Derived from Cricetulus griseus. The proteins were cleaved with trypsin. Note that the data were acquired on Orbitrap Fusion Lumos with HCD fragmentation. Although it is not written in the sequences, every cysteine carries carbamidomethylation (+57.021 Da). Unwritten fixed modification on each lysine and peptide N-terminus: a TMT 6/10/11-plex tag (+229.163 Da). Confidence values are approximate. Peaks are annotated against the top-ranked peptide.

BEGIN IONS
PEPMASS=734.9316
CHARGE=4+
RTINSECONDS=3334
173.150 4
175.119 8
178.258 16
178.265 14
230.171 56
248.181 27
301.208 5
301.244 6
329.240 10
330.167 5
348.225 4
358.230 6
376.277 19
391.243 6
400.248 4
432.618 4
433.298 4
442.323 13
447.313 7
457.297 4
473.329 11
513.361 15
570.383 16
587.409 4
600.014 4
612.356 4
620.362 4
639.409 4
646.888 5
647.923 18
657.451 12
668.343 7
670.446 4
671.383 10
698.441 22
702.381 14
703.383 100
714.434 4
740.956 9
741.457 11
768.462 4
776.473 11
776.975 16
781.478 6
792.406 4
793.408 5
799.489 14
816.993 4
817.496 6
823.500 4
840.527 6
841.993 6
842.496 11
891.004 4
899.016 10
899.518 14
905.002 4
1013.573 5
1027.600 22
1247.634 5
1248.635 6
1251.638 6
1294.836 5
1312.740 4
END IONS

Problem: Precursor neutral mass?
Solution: Mass (neutral) 2935.697 Da, computed as (m/z − 1.00728) × 4.

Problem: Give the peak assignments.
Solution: 376.28 y1, 473.33 y2, 840.53 y5, 1294.84 y7, 647.92 y7^2, 740.96 y9^2, 776.47 y10^2, 841.99 y11^2, 899.02 y12^2, 329.24 b1, 442.32 b2, 513.36 b3, 570.38 b4, 698.44 b5, 799.49 b6, 1027.60 b8, 823.50 y5-17, 639.41 y7-17^2, 781.48 b6-18, 301.24 a1, 670.45 a5, 330.17 int(TLD), 230.17 intact tag, 741.46 y9^2 isotope, 776.98 y10^2 isotope, 842.50 y11^2 isotope, 899.52 y12^2 isotope

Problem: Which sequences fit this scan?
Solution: VLAGQTLDINMAGEPKPNRPK
Est. probability: 0.99

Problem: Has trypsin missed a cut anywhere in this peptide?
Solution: No.

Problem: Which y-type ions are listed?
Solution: y1, y2, y5, y7, y9, y10, y11 and y12.

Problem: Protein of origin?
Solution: HnRNP-associated with lethal yellow (Raly, G3HAN3), residues 79 to 99.